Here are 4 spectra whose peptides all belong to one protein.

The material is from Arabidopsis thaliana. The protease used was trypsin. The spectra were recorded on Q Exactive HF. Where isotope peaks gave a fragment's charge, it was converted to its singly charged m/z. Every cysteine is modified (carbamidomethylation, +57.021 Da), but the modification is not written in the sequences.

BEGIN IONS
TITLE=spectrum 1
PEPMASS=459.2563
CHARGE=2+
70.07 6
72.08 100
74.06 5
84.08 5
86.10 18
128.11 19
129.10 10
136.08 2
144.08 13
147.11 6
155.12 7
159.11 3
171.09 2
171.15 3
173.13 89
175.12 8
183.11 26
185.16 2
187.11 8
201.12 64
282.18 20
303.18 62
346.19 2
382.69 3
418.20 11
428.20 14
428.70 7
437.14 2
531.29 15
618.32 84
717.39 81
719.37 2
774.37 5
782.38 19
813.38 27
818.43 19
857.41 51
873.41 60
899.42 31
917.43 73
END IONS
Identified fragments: y1+ +R = 175.12, y2+ +Q = 303.18, y3+ +D = 418.20, y4+ +L = 531.29, y5+ +S = 618.32, y6+ +V = 717.39, y7+ +T = 818.43, b2+ +VT = 201.12, b2-H2O+ = 183.11, b3-H2O+ = 282.18, a2+ = 173.13, internal VS-CO = 159.11, internal VS = 187.11, V immonium = 72.08, T immonium = 74.06, L/I immonium = 86.10
Peptide call: VTVSLDQR (99%)

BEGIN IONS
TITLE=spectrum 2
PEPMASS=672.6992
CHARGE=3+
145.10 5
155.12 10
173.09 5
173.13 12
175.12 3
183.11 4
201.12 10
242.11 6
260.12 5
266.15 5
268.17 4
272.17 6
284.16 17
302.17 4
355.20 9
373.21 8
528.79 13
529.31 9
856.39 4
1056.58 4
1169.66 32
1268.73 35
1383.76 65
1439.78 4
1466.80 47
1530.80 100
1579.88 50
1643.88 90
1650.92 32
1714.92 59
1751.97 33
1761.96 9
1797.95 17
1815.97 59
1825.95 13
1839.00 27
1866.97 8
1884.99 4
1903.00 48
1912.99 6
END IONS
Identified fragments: y1+ +R = 175.12, y2+ +P = 272.17, y9+ = 1056.58, y9++ = 528.79, y10+ +L = 1169.66, y11+ +V = 1268.73, y12+ +D = 1383.76, y13+ +M[+15.9949] = 1530.80, y14+ +L = 1643.88, y15+ +A = 1714.92, y16+ +T = 1815.97, y17+ +S = 1903.00, b2+ +LS = 201.12, b3+ +T = 302.17, b4+ +A = 373.21, y13-CH4SO+ = 1466.80, y14-CH4SO+ = 1579.88, y15-CH4SO+ = 1650.92, y16-CH4SO+ = 1751.97, y16-H2O+ = 1797.95, y17-CH4SO+ = 1839.00, y17-H2O+ = 1884.99, b2-H2O+ = 183.11, b3-H2O+ = 284.16, b4-H2O+ = 355.20, a2+ = 173.13, internal TA-CO = 145.10, internal TA = 173.09, internal STA-H2O = 242.11, internal STA = 260.12
Peptide call: LSTALM[+15.9949]DVLGIEVETRPR (99%)

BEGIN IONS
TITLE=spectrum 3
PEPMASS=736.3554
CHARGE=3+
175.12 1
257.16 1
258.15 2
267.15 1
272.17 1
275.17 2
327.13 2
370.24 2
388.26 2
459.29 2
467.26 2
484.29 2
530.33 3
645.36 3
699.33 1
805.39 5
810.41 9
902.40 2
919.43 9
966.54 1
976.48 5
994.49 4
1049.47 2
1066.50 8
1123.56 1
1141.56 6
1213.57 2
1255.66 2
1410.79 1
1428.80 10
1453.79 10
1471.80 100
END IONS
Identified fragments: y2+ +QK = 275.17, y3+ +L = 388.26, y4+ +A = 459.29, y5+ +A = 530.33, y6+ +D = 645.36, y7+ +C = 805.39, y8+ +N = 919.43, y9+ +F = 1066.50, y10+ +F = 1213.57, y12++ +PS = 699.33, b3+ +KLQ = 370.24, b4+ +N = 484.29, b7+ +PND = 810.41, b9+ +PS = 994.49, b10+ +F = 1141.56, y2-H2O+ = 257.16, y2-NH3+ = 258.15, y8-NH3+ = 902.40, y9-NH3+ = 1049.47, b4-NH3+ = 467.26, b9-H2O+ = 976.48, b10-H2O+ = 1123.56, internal PND = 327.13
Peptide call: KLQNPNDPSFFNCDAALQK (99%)

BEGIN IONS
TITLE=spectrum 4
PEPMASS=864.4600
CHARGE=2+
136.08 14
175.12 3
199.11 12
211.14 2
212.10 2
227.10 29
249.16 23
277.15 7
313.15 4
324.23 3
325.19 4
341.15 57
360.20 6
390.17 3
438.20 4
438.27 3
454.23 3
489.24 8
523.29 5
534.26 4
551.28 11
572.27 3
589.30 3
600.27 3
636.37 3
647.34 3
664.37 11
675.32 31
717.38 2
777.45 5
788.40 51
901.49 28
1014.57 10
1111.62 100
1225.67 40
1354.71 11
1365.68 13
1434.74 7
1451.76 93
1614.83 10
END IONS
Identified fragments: y1+ +R = 175.12, y3+ +NA = 360.20, y4+ +E = 489.24, y5+ +W = 675.32, y6+ +I = 788.40, y7+ +I = 901.49, y8+ +L = 1014.57, y9+ +P = 1111.62, y10+ +N = 1225.67, y11+ +E = 1354.71, y12+ +P = 1451.76, y13+ +Y = 1614.83, b2+ +LY = 277.15, y12-NH3+ = 1434.74, y12-H2O++ = 717.38, b5-NH3+ = 600.27, a2+ = 249.16, internal PE-CO = 199.11, internal PL = 211.14, internal NP = 212.10, internal PE = 227.10, internal PLI = 324.23, internal NPL = 325.19, internal PEN = 341.15, internal YPE = 390.17, internal PENP = 438.20, internal NPLI = 438.27, internal ENPL = 454.23, internal PENPL = 551.28, internal PENPLI = 664.37, Y immonium = 136.08
Peptide call: LYPENPLIIWENAR (99%)

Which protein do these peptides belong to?
SWI/SNF complex component SNF12 homolog (At5g14170, Q9FMT4).

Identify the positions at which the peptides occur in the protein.
VTVSLDQR (265-272), LYPENPLIIWENAR (273-286), LSTALMDVLGIEVETRPR (321-338), KLQNPNDPSFFNCDAALQK (351-369).

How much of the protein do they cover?
covered=59; length=534 residues; coverage=11%